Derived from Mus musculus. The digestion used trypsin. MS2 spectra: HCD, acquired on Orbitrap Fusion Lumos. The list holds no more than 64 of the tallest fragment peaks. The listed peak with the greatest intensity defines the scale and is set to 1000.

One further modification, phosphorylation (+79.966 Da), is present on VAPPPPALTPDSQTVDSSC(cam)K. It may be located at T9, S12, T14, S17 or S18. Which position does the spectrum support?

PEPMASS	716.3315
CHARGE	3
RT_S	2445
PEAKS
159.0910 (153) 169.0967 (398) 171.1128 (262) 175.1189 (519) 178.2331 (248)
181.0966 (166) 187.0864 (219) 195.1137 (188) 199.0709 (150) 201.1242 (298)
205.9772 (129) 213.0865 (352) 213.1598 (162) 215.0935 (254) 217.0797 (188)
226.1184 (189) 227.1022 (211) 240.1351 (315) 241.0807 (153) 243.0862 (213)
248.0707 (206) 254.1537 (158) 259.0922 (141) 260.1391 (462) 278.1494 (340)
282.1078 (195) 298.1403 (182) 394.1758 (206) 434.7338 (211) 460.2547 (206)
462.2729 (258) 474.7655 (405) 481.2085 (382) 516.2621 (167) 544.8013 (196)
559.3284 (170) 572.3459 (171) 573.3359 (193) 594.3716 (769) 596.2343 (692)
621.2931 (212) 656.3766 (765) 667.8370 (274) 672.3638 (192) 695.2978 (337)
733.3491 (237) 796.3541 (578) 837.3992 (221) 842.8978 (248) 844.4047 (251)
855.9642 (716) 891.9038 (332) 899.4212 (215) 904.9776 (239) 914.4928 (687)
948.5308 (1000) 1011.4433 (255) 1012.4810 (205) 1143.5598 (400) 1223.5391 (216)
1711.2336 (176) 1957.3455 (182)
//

y9+ at 1011.4433 and y11+ at 1223.5391: consistent with T9, not with S12. Compatible with y7+ at 796.3541, y9+ at 1011.4433 and y11+ at 1223.5391: T9. Not compatible: T14. Ion(s) y4+ at 481.2085, y5+ at 596.2343 and y7+ at 796.3541: match for T9, no match for S17. The modification is placed on T9, which gives VAPPPPALT(ph)PDSQTVDSSC(cam)K.

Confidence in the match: 99%
Ion assignments:
394.1758: y3+ +SC(cam)K
481.2085: y4+ +S
596.2343: y5+ +D
695.2978: y6+ +V
796.3541: y7+ +T
1011.4433: y9+ +SQ
1223.5391: y11+ +PD
171.1128: b2+ +VA
462.2729: b5+ +PPP
559.3284: b6+ +P
842.8978: y16-H3PO4++